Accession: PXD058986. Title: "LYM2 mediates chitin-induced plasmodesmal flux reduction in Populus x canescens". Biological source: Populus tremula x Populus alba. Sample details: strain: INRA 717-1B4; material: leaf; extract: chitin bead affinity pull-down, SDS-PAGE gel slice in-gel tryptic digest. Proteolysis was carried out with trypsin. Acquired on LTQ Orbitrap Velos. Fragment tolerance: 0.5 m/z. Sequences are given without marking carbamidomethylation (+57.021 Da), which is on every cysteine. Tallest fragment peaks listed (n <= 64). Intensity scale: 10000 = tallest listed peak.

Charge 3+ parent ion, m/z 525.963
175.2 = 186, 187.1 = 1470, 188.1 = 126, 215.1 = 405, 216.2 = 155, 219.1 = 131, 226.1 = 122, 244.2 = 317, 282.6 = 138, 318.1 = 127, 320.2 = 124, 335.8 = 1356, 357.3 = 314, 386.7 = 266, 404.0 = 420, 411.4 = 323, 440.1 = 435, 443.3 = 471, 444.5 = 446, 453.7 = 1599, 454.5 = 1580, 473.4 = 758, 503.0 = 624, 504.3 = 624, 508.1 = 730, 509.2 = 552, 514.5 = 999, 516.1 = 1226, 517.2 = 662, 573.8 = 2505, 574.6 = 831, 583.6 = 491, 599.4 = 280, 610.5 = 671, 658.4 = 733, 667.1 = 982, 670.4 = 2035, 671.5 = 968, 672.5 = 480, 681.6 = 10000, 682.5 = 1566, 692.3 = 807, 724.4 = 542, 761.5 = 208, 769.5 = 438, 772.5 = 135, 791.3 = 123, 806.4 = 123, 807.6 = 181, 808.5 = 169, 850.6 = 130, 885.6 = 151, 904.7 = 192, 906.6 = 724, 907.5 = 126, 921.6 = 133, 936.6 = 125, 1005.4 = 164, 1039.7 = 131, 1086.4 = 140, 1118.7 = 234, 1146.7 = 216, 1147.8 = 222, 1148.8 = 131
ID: TISKPIEHPSELPK
Probability correct: 0.99
Modified residues: none | Bond coverage: 7 of 13 | Neutral mass: 1574.867 Da
Assigned peaks:
175.2 = 186 [?], 187.1 = 1470 [a2], 188.1 = 126 [?], 215.1 = 405 [b2], 216.2 = 155 [?], 219.1 = 131 [?], 226.1 = 122 [?], 244.2 = 317 [y2], 282.6 = 138 [?], 318.1 = 127 [?], 320.2 = 124 [?], 335.8 = 1356 [y6++], 357.3 = 314 [y3], 386.7 = 266 [?], 404.0 = 420 [?], 411.4 = 323 [?], 440.1 = 435 [?], 443.3 = 471 [?], 444.5 = 446 [?], 453.7 = 1599 [b8++], 454.5 = 1580 [?], 473.4 = 758 [?], 503.0 = 624 [?], 504.3 = 624 [?], 508.1 = 730 [?], 509.2 = 552 [?], 514.5 = 999 [?], 516.1 = 1226 [?], 517.2 = 662 [?], 573.8 = 2505 [y10++], 574.6 = 831 [?], 583.6 = 491 [?], 599.4 = 280 [?], 610.5 = 671 [b11++], 658.4 = 733 [?], 667.1 = 982 [b12++], 670.4 = 2035 [y6], 671.5 = 968 [y6 isotope], 672.5 = 480 [?], 681.6 = 10000 [y12++], 682.5 = 1566 [?], 692.3 = 807 [?], 724.4 = 542 [?], 761.5 = 208 [?], 769.5 = 438 [b7], 772.5 = 135 [?], 791.3 = 123 [?], 806.4 = 123 [?], 807.6 = 181 [?], 808.5 = 169 [?], 850.6 = 130 [?], 885.6 = 151 [?], 904.7 = 192 [?], 906.6 = 724 [b8], 907.5 = 126 [b8 isotope], 921.6 = 133 [?], 936.6 = 125 [y8], 1005.4 = 164 [?], 1039.7 = 131 [?], 1086.4 = 140 [?], 1118.7 = 234 [?], 1146.7 = 216 [y10], 1147.8 = 222 [?], 1148.8 = 131 [?]